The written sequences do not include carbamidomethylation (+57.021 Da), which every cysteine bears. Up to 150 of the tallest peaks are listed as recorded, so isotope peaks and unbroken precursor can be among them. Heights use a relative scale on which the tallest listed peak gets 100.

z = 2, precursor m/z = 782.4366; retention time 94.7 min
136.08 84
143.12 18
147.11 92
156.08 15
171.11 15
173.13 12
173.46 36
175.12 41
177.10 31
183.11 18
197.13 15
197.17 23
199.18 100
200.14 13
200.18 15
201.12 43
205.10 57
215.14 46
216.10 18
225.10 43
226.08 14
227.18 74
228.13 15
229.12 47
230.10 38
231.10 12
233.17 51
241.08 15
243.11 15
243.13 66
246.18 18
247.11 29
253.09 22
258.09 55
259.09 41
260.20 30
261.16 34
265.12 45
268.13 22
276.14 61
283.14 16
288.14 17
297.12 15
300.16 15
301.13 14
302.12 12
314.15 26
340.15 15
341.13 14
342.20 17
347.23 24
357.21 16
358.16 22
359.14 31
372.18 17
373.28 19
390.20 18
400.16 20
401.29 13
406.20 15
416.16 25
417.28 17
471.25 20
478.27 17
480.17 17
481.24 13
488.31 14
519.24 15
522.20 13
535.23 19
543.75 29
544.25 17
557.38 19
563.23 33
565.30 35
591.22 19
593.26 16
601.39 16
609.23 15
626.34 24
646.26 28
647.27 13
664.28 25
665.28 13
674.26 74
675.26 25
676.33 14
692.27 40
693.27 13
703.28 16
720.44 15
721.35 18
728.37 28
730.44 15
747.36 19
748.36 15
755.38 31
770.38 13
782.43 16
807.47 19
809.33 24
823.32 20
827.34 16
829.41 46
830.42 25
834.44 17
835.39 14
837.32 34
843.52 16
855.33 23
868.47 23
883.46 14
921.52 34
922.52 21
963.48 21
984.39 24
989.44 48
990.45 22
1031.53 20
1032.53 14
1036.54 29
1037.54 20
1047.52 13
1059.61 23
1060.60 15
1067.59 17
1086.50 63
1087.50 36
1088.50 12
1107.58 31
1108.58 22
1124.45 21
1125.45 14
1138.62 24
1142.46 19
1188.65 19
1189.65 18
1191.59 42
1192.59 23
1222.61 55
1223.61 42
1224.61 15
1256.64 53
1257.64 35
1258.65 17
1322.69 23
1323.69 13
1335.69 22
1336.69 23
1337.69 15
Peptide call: KIDSNYLELDLIK, probability 90%
Formula: C71H118N16O23; Monoisotopic mass: 1562.8556 Da; Backbone bonds with an ion: 9 of 12; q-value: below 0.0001; Source protein: Organic solvent tolerance-like N-terminal domain-containing protein (HMPREF0397_0632, D5RBP7); Location: 762-774; Precursor neutral mass: 1562.859 Da
Annotation: 147.11 y1; 260.20 y2; 373.28 y3; 488.31 y4; 601.39 y5; 730.44 y6; 843.52 y7; 1322.69 y11; 357.21 b3; 721.35 b6; 834.44 b7; 963.48 b8; 1191.59 b10; 782.43 parent++; 136.08 immonium Y; 1192.59 b10 M+1; 1323.69 y11 M+1
Apparently also in the isolation window: LEVGMIVTNEPGAYIEGSHGIR/3 at m/z 781.40, with 175.12 y1; 243.13 b2; 342.20 b3; 626.34 y6; 755.38 y7; 868.47 y8; 1031.53 y9; 1256.64 y12

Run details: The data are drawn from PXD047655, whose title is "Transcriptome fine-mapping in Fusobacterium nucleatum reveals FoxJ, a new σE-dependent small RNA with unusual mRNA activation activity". Organism: Fusobacterium nucleatum subsp. nucleatum ATCC 23726. Experimental condition: strain: ATCC 23726; material: cells; genome: NZ_CP028109.1. The peptides come from proteins digested with trypsin. Data were collected with HCD fragmentation on Orbitrap Fusion.